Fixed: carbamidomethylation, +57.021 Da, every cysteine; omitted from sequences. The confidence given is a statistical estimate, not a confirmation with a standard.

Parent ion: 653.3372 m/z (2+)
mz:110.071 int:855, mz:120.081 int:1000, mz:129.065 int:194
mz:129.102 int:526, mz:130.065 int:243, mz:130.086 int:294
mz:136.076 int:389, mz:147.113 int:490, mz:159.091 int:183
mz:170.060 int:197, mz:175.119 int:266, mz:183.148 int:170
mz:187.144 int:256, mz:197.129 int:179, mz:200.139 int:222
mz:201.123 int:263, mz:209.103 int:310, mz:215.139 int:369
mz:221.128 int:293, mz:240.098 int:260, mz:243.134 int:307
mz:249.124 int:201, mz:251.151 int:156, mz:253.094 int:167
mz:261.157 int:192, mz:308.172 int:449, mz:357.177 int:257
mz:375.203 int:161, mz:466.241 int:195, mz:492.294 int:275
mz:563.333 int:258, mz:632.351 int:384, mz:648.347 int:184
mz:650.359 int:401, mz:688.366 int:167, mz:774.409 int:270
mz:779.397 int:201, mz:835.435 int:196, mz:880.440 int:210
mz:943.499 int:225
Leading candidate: AENLVENFLEK
Probability: 90%
Other contenders: none close
Calculated monoisotopic mass: 1304.6612 Da
Matched intensity: 31%
Bond coverage: 3 of 10
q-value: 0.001
Organism: Mus musculus
Neutral mass: 1304.660 Da
Ions assigned: y1 at 147.113, y5 at 650.359, y6 at 779.397, y1-18 at 129.102, y1-17 at 130.086, y5-18 at 632.351, ENL internal at 357.177, NFL internal at 375.203, Imm-F at 120.081

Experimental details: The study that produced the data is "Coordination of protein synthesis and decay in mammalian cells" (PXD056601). Origin (species): Mus musculus. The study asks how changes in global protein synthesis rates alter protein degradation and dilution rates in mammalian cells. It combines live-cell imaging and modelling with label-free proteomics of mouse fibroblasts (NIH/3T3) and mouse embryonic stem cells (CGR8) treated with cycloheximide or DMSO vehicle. For digestion, trypsin was used. Fragmentation: HCD; instrument: Orbitrap Exploris 480.